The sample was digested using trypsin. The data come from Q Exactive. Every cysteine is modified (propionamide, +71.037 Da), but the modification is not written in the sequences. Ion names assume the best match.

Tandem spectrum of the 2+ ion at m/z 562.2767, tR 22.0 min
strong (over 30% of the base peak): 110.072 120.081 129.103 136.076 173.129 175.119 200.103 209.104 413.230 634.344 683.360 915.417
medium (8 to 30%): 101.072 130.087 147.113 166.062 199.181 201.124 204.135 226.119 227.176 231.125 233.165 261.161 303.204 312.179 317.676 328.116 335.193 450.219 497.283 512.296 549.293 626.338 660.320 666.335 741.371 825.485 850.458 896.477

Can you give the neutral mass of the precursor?
With 1.00728 as the proton mass, (m/z − 1.00728) × 2 = 1122.539 Da.

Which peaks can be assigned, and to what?
y1 +R at 175.119, y2 +H at 312.179, y3 +T at 413.230, y4 +V at 512.296, y5 +N at 626.338, y6 +G at 683.360, b3 +(-17.03)-QES at 328.116, y6-NH3 at 666.335, imm Q at 101.072, imm H at 110.072

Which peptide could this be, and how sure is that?
(-17.03)-QESLGNVTHR 99%

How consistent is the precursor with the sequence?
Error in ppm: -2.6 (calculated m/z 562.2782).

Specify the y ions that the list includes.
y1, y2, y3, y4, y5 and y6.

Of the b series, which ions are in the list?
b3.

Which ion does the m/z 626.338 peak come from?
m/z: 626.338 | Ion: y5 | Description: the last 5 residues (NVTHR), charge 1+